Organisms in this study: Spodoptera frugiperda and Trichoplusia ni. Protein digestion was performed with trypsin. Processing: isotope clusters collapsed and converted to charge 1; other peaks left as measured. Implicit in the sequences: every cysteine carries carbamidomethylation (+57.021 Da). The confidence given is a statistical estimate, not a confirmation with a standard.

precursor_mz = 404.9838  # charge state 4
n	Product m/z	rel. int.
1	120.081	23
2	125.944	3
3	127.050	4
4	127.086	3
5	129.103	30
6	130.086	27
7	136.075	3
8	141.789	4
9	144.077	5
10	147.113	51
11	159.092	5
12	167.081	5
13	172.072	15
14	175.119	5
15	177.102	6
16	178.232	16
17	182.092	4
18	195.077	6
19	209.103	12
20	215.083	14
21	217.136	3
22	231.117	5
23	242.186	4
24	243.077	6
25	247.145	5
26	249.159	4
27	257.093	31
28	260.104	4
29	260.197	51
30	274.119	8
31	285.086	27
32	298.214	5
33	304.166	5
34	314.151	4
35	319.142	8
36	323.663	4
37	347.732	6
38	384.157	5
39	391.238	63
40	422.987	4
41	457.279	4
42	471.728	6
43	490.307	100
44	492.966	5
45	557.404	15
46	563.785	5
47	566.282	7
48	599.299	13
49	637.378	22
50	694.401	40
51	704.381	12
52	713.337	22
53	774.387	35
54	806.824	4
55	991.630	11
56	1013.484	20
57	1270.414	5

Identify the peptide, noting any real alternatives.
TQAHTSPSLHALLLK (confidence 99%)

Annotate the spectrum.
  147.113 y1
  260.197 y2
  557.404 y5
  347.732 y6++
  991.630 y9
  694.401 y13++
  566.282 b11++
  129.103 y1-H2O
  130.086 y1-NH3
  242.186 y2-H2O
  298.214 internal-ALL

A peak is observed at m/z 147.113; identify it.
The m/z 147.113 peak is y1, meaning the last residue (K), charge 1+.

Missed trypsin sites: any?
Zero.

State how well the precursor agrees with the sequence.
Compared with the calculated m/z (404.9834), the error amounts to +0.9 ppm.